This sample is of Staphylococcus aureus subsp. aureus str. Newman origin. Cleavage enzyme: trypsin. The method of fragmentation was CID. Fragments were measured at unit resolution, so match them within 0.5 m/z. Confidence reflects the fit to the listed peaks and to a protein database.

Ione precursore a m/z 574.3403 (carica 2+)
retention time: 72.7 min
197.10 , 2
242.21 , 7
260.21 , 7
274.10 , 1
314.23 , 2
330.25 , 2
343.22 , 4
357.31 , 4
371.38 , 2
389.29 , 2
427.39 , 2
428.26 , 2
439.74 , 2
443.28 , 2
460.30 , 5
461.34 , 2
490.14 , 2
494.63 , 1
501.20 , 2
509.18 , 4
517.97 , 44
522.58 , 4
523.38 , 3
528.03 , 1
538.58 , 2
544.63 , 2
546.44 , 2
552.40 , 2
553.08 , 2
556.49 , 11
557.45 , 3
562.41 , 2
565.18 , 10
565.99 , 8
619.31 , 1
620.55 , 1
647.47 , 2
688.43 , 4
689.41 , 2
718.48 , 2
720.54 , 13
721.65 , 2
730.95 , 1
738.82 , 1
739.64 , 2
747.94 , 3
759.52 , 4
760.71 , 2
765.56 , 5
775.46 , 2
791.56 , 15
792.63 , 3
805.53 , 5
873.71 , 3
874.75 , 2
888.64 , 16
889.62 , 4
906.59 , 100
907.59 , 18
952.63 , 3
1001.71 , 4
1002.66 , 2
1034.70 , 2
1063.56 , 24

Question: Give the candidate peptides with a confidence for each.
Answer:
* IKDAFLAELK | 99%

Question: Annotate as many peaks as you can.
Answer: y2 at 260.21 | b3 at 357.31 | b4 at 428.26 | y4-NH3 at 443.28 | y4 at 460.30 | y9 2+ at 517.97 | y5-NH3 at 556.49 | parent-H2O 2+ at 565.18 | b6 at 688.43 | b6 iso1 at 689.41 | y6 at 720.54 | y6 iso1 at 721.65 | b7 at 759.52 | b7 iso1 at 760.71 | y7 at 791.56 | y7 iso1 at 792.63 | b8 at 888.64 | y8 at 906.59 | y8 iso1 at 907.59 | b9 at 1001.71 | b9 iso1 at 1002.66 | y9 at 1034.70

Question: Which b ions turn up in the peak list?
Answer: b3, b4, b6, b7, b8 and b9.